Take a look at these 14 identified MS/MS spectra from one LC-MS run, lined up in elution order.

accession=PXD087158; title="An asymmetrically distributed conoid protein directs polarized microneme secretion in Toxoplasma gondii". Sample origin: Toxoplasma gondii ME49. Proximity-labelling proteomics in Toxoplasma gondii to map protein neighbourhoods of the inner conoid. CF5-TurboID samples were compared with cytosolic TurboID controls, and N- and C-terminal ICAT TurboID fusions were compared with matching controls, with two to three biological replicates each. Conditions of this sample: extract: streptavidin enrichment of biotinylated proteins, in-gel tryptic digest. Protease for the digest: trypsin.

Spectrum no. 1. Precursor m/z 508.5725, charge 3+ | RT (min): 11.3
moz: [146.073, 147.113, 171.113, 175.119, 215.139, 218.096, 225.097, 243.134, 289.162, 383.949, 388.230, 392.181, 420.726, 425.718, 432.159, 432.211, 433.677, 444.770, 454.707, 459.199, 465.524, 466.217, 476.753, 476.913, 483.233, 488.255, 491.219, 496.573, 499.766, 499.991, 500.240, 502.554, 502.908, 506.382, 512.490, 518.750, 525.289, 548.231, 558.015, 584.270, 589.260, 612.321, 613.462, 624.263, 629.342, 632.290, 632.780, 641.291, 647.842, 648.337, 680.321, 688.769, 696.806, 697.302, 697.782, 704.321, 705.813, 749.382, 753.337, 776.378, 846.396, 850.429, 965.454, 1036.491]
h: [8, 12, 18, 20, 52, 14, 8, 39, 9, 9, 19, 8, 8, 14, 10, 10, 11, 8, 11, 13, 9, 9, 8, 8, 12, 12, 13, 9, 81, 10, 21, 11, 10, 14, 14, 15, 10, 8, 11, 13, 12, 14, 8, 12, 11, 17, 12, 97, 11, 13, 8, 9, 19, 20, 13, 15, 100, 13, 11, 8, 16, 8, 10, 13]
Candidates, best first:
* IENMADTHSHVNR (near certain, 99%)
Mods: none | Monoisotopic mass: 1522.6947 Da | Cleavages seen: 12 of 12 | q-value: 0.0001
Identified fragments: y1 (175.12), y2 (289.16), y3 (388.23), y4 (525.29), y5 (612.32), y6 (749.38), y7 (850.43), y7++ (425.72), y8 (965.45), y8++ (483.23), y9 (1036.49), y9++ (518.75), y10++ (584.27), y11++ (641.29), y12++ (705.81), b2 (243.13), y11-H2O++ (632.29), y11-NH3++ (632.78), y12-H2O++ (696.81), y12-NH3++ (697.30), a2 (215.14), int(HS) (225.10)

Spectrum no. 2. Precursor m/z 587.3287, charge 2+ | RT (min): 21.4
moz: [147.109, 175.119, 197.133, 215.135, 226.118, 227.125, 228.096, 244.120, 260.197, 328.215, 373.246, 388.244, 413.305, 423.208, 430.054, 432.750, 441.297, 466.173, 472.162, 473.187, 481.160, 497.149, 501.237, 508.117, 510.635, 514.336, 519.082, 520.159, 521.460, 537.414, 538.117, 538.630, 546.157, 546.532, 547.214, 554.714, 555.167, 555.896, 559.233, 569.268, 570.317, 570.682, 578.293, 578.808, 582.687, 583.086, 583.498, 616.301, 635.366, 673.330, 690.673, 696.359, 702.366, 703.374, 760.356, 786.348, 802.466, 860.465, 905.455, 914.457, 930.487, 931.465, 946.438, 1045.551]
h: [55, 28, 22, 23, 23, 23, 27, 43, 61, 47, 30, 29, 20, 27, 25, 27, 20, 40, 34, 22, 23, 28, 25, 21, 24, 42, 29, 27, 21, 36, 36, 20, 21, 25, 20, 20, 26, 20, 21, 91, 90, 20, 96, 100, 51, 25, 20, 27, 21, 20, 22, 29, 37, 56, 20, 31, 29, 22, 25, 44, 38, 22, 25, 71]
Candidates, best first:
* KDQVDSLQLK (very likely, 90%)
Mods: none | Monoisotopic mass: 1172.6401 Da | Cleavages seen: 3 of 9 | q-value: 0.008
Identified fragments: y2 (260.20), y7 (802.47), y9 (1045.55), b8 (914.46), b2-H2O (226.12), b5-NH3 (569.27), prec-NH3++ (578.81)

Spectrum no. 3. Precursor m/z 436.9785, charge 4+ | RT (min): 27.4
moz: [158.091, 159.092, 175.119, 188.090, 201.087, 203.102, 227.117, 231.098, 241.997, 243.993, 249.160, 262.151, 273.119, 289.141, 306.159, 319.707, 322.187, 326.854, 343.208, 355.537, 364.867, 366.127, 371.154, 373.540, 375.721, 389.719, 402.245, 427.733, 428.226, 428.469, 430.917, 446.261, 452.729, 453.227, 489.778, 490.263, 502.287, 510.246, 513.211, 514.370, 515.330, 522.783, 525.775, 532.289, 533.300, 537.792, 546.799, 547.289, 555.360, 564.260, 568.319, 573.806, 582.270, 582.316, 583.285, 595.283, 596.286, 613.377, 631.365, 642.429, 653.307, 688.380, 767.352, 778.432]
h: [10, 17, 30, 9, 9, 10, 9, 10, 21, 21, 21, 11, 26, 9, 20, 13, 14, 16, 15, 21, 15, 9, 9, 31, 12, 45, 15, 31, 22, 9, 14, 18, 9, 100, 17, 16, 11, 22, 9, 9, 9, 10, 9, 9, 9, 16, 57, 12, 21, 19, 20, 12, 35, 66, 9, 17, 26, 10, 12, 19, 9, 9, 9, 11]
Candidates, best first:
* RKGDLAHLSNAEFMR (near certain, 99%)
Mods: none | Monoisotopic mass: 1743.8839 Da | Cleavages seen: 8 of 14 | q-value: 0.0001
Identified fragments: y1 (175.12), y2 (306.16), y3 (453.23), y3++ (227.12), y4 (582.27), y5 (653.31), y6 (767.35), b7 (778.43), b7++ (389.72), b8++ (446.26), b9++ (489.78), b9+++ (326.85), b10++ (546.80), b10+++ (364.87), b11++ (582.32), y1-NH3 (158.09), y4-H2O (564.26), b10-H2O++ (537.79), b11-NH3++ (573.81), int(AE) (201.09), int(SNA) (273.12), int(LAH) (322.19)

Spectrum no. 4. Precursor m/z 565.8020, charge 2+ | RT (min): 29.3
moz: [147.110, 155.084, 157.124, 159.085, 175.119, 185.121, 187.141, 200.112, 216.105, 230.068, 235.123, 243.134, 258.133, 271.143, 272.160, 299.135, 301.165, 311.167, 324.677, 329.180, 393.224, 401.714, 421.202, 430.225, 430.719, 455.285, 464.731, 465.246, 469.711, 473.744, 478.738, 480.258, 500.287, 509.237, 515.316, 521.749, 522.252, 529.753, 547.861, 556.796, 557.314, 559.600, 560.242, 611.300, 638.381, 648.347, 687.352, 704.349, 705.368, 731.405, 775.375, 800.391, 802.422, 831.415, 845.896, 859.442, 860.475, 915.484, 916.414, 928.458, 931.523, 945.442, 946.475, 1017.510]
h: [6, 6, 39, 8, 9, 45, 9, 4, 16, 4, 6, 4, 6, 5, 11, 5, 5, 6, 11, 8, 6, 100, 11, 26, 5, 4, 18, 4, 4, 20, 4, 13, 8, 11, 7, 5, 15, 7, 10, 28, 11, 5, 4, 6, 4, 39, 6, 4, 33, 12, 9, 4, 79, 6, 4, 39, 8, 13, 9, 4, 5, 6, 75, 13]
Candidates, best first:
* LASGPGPASAFR (near certain, 99%)
Mods: none | Monoisotopic mass: 1129.5880 Da | Cleavages seen: 9 of 11 | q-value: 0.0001
Identified fragments: y1 (175.12), y3 (393.22), y4 (480.26), y6 (648.35), y6++ (324.68), y7 (705.37), y8 (802.42), y8++ (401.71), y9 (859.44), y9++ (430.23), y10 (946.48), y10++ (473.74), y11 (1017.51), b3 (272.16), b4 (329.18), y7-H2O (687.35), y10-H2O (928.46), y10-H2O++ (464.73), b6-H2O (465.25), prec-H2O++ (556.80), int(SGPG) (299.14)

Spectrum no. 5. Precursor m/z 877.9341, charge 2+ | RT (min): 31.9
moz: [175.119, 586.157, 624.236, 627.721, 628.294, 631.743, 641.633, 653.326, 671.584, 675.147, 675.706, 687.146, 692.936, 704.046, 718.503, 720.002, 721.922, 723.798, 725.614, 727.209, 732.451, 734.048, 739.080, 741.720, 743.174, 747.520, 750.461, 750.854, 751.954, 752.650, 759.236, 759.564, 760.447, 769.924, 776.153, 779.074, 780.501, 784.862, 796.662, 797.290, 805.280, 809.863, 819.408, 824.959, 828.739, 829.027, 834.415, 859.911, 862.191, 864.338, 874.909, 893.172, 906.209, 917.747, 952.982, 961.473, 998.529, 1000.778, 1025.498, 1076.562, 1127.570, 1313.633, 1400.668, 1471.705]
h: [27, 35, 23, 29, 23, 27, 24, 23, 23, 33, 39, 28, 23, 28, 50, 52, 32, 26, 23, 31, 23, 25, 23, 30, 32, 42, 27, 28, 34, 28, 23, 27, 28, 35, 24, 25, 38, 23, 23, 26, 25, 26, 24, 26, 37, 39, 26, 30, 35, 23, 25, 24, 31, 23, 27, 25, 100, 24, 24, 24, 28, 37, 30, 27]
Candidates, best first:
* SPVASGEEPEGAPATLSR (very likely, 90%)
Mods: none | Monoisotopic mass: 1753.8483 Da | Cleavages seen: 7 of 17 | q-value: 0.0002
Identified fragments: y1 (175.12), y10 (998.53), y11 (1127.57), y13 (1313.63), y14 (1400.67), y15 (1471.71), y17++ (834.42), b7 (628.29)

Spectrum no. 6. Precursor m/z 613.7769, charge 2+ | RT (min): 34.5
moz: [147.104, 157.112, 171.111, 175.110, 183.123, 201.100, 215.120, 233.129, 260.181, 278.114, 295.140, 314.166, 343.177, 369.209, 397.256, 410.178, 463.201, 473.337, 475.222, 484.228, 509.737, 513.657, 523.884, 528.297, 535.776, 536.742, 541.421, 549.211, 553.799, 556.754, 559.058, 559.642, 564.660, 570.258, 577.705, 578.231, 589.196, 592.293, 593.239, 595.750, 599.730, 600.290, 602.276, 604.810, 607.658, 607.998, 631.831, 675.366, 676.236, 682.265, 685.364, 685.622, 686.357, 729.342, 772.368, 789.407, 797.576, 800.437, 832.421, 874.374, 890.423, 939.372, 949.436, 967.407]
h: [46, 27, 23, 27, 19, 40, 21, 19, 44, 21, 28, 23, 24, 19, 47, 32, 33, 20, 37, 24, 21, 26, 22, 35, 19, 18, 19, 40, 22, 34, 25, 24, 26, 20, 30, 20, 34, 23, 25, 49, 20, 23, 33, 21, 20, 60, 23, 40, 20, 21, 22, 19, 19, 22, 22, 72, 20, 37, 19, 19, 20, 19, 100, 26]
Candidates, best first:
* GGYC[+57.0215]NFMHLK (near certain, 99%)
Mods: carbamidomethylation on C4 | Monoisotopic mass: 1225.5372 Da | Cleavages seen: 6 of 9 | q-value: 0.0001
Identified fragments: y3 (397.26), y4 (528.30), y5 (675.37), y6 (789.41), y7 (949.44), y7++ (475.22), y8++ (556.75), b3 (278.11)

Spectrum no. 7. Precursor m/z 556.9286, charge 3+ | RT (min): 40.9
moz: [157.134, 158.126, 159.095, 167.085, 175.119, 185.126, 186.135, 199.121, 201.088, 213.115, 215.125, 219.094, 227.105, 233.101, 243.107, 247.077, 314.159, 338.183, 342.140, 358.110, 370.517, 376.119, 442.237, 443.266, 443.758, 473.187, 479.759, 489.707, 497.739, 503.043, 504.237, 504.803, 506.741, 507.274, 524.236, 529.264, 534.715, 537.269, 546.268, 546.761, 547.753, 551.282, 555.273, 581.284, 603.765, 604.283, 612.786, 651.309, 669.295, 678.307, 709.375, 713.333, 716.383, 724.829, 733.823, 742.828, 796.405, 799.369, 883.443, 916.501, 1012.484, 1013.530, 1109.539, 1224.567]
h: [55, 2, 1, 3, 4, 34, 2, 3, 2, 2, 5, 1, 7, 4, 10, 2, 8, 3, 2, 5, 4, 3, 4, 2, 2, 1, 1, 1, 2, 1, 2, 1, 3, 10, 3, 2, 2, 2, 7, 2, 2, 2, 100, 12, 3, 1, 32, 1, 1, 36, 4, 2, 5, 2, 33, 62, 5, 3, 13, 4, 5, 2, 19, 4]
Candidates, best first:
* ALEMDPESSKGWYR (near certain, 99%)
Mods: none | Monoisotopic mass: 1667.7614 Da | Cleavages seen: 12 of 13 | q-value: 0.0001
Identified fragments: y1 (175.12), y2 (338.18), y4 (581.28), y5 (709.38), y6 (796.41), y7 (883.44), y8 (1012.48), y8++ (506.74), y9 (1109.54), y9++ (555.27), y10 (1224.57), y10++ (612.79), y11++ (678.31), y12++ (742.83), y13++ (799.37), b2 (185.13), y8-H2O++ (497.74), y9-H2O++ (546.27), y9-NH3++ (546.76), y11-H2O++ (669.30), y12-H2O++ (733.82), a2 (157.13), int(MD) (247.08), int(EMD-H2O) (358.11), int(EMD) (376.12), int(PESSK) (529.26)

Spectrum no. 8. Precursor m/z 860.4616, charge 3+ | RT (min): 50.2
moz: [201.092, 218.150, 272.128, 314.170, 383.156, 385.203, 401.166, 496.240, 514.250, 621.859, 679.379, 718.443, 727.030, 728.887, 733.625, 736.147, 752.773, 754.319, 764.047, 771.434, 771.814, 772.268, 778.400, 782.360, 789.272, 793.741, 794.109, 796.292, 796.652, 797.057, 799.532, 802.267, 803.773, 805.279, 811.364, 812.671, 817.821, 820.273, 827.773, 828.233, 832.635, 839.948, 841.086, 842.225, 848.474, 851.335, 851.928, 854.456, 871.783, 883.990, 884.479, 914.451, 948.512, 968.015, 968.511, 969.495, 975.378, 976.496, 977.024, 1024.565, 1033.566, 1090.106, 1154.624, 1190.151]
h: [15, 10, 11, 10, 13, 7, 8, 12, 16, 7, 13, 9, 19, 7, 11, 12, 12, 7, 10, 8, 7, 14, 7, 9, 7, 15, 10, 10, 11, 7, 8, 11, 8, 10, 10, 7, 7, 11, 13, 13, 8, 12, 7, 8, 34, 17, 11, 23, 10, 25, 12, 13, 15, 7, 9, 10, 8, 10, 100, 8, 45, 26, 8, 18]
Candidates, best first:
* EAAELLGEAPLKDASGLSQRPVEAK (very likely, 90%)
Mods: none | Monoisotopic mass: 2578.3602 Da | Cleavages seen: 9 of 24 | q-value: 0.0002
Identified fragments: y2 (218.15), y16++ (848.47), y17++ (883.99), y18++ (948.51), y19++ (977.02), y20++ (1033.57), y21++ (1090.11), y22++ (1154.62), y23++ (1190.15), b4 (401.17), b5 (514.25), y19-H2O++ (968.02), y19-NH3++ (968.51), y20-H2O++ (1024.57), b4-H2O (383.16), b5-H2O (496.24), prec-H2O+++ (854.46), int(AEL) (314.17)

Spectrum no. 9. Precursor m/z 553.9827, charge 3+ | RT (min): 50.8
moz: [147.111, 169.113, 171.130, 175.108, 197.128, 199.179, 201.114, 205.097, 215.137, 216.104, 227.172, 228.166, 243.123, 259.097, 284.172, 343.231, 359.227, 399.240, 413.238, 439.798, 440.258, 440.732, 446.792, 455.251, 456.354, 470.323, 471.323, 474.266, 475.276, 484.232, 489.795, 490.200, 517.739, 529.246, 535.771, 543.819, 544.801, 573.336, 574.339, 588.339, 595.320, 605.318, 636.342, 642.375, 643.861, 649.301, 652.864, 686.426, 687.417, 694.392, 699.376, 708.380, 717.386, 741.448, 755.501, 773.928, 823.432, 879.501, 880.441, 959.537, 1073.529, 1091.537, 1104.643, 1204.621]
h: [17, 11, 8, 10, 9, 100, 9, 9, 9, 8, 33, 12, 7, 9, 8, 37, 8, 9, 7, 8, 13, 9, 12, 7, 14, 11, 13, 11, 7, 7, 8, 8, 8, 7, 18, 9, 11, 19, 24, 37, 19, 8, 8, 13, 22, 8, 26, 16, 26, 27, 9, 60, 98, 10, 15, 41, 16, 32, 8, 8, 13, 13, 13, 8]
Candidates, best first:
* LLEEAPDHSVLLPVK (near certain, 99%)
Mods: none | Monoisotopic mass: 1658.9243 Da | Cleavages seen: 10 of 14 | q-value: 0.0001
Identified fragments: y1 (147.11), y3 (343.23), y7 (755.50), y10 (1104.64), y11++ (588.34), y12++ (652.86), y13++ (717.39), y14++ (773.93), b2 (227.17), b10 (1091.54), b11 (1204.62), y10-H2O++ (543.82), y12-H2O++ (643.86), y13-H2O++ (708.38), b10-H2O (1073.53), a2 (199.18), int(PV) (197.13)

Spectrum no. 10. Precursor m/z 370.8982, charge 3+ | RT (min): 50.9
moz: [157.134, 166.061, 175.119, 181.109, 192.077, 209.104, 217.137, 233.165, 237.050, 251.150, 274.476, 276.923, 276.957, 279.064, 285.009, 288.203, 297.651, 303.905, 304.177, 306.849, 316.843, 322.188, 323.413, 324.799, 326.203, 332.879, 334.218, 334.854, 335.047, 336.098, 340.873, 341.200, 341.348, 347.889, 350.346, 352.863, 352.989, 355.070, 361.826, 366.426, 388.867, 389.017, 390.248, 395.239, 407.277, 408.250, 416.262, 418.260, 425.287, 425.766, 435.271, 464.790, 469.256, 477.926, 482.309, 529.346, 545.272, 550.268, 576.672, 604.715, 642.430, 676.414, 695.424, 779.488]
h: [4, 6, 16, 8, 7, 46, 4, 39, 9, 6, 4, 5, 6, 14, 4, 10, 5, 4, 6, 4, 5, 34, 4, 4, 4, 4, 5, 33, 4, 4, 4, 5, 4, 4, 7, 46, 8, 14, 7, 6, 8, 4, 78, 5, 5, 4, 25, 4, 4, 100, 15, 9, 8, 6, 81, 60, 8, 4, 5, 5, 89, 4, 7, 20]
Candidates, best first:
* FLAHLLQLR (near certain, 99%)
Mods: none | Monoisotopic mass: 1109.6709 Da | Cleavages seen: 8 of 8 | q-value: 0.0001
Identified fragments: y1 (175.12), y2 (288.20), y3 (416.26), y4 (529.35), y5 (642.43), y6 (779.49), y6++ (390.25), y7++ (425.77), y8++ (482.31), b4 (469.26), b6 (695.42), a2 (233.17), int(AH-CO) (181.11), int(AH) (209.10), int(HL) (251.15), int(LAH) (322.19), int(LAHL) (435.27)

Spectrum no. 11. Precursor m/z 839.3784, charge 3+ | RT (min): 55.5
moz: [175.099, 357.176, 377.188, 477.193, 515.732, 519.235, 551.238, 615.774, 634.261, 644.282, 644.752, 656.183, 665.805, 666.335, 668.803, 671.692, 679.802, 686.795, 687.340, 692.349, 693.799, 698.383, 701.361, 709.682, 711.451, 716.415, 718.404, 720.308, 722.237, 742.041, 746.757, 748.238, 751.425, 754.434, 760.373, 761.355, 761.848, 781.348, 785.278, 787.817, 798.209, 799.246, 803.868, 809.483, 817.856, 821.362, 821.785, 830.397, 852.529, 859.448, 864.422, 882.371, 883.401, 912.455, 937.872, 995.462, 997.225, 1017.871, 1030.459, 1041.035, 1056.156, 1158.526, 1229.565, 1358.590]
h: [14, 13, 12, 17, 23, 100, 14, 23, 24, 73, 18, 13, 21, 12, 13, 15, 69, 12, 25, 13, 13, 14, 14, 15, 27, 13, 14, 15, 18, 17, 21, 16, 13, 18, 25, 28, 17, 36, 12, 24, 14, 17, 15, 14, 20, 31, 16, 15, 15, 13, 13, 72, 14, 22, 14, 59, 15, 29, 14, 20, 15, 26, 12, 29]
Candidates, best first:
* HDSHPIVEDAEGAYLTFDPSC[+57.0215]R (very likely, 90%)
Mods: carbamidomethylation on C21 | Monoisotopic mass: 2515.1074 Da | Cleavages seen: 8 of 21 | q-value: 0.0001
Identified fragments: y4 (519.24), y5 (634.26), y7 (882.37), y8 (995.46), y9 (1158.53), y10 (1229.57), b9 (1030.46), b9++ (515.73), b11++ (615.77), b12++ (644.28), b13 (1358.59), b13++ (679.80)

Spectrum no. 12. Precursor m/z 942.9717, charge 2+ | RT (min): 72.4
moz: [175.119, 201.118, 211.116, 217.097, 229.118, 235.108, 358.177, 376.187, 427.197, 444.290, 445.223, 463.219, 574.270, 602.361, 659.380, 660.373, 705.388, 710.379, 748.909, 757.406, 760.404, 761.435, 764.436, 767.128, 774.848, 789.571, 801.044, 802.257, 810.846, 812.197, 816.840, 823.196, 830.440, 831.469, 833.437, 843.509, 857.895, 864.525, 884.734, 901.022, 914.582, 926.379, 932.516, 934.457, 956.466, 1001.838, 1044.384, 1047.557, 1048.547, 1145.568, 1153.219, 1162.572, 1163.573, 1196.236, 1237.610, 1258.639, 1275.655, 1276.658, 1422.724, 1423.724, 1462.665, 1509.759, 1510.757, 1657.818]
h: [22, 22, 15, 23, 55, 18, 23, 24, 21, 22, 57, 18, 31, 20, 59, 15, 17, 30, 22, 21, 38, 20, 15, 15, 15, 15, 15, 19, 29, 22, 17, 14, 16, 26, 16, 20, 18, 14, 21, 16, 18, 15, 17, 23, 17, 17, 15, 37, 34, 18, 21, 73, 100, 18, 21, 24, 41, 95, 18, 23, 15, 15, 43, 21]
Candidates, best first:
* EVFSFIDDTATGGTGVLR (near certain, 99%)
Mods: none | Monoisotopic mass: 1883.9265 Da | Cleavages seen: 11 of 17 | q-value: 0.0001
Identified fragments: y1 (175.12), y4 (444.29), y6 (602.36), y7 (659.38), y9 (831.47), y10 (932.52), y12 (1162.57), y13 (1275.66), y14 (1422.72), y15 (1509.76), b2 (229.12), b3 (376.19), b4 (463.22), y13-NH3 (1258.64), b3-H2O (358.18), prec-NH3++ (934.46), y12 iso1 (1163.57), y14 iso1 (1423.72)

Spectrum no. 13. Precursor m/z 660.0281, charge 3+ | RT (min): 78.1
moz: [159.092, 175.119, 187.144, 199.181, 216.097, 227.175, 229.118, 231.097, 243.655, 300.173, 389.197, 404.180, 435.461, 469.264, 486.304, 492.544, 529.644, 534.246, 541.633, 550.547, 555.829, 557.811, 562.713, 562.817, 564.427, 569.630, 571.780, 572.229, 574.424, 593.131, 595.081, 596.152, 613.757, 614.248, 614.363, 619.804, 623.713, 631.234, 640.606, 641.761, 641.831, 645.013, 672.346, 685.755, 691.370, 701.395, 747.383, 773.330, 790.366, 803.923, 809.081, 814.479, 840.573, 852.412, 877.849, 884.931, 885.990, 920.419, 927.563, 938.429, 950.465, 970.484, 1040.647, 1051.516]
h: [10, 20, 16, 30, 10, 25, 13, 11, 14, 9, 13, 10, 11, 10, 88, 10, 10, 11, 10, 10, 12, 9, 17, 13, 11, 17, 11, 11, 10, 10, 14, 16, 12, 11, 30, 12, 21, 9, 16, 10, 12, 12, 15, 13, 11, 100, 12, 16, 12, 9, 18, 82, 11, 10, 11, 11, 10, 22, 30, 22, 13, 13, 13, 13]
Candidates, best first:
* LLETYASC[+57.0215]LLLSQPLTR (near certain, 99%)
Mods: carbamidomethylation on C8 | Monoisotopic mass: 1977.0605 Da | Cleavages seen: 9 of 16 | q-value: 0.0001
Identified fragments: y1 (175.12), y4 (486.30), y4++ (243.66), y5 (614.36), y6 (701.40), y7 (814.48), y8 (927.56), y9 (1040.65), b2 (227.18), b6 (691.37), b8 (938.43), b9 (1051.52), b8-H2O (920.42), a2 (199.18), int(SQ) (216.10), int(ET) (231.10)

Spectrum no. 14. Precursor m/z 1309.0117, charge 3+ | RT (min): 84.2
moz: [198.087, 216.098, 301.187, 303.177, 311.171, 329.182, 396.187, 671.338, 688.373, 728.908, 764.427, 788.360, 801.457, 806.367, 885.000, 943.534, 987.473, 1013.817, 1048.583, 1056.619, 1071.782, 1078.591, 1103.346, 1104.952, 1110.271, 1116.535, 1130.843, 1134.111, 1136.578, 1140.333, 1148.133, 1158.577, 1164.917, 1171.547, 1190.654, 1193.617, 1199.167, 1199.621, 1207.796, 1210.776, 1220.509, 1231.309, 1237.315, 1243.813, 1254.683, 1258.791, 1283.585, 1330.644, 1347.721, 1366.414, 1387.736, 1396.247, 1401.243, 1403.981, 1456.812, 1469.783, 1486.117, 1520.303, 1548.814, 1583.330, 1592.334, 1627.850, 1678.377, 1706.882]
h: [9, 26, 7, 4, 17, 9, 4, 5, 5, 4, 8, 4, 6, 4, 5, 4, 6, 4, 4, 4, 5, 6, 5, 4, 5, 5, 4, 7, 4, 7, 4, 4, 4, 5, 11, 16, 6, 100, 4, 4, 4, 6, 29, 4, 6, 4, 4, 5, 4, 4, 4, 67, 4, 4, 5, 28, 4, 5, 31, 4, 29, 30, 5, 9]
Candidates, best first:
* NTLPSGTASGTFPWQIQNQQQLASAELLAALKQEQR (near certain, 99%)
Mods: none | Monoisotopic mass: 3924.0130 Da | Cleavages seen: 22 of 35 | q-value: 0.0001
Identified fragments: y2 (303.18), y5 (688.37), y6 (801.46), y8 (943.53), y9 (1056.62), y13 (1456.81), y13++ (728.91), y14++ (764.43), y16++ (885.00), y20++ (1134.11), y21++ (1190.65), y22++ (1254.68), y23++ (1347.72), y24++ (1396.25), y25++ (1469.78), y26++ (1520.30), y27++ (1548.81), y28++ (1592.33), y29++ (1627.85), y30++ (1678.38), y31++ (1706.88), y33+++ (1199.62), y34+++ (1237.32), b2 (216.10), b3 (329.18), b7 (671.34), b11 (987.47), y24-NH3++ (1387.74), y28-H2O++ (1583.33), b2-H2O (198.09), b3-H2O (311.17), b12-H2O (1116.54), a3 (301.19)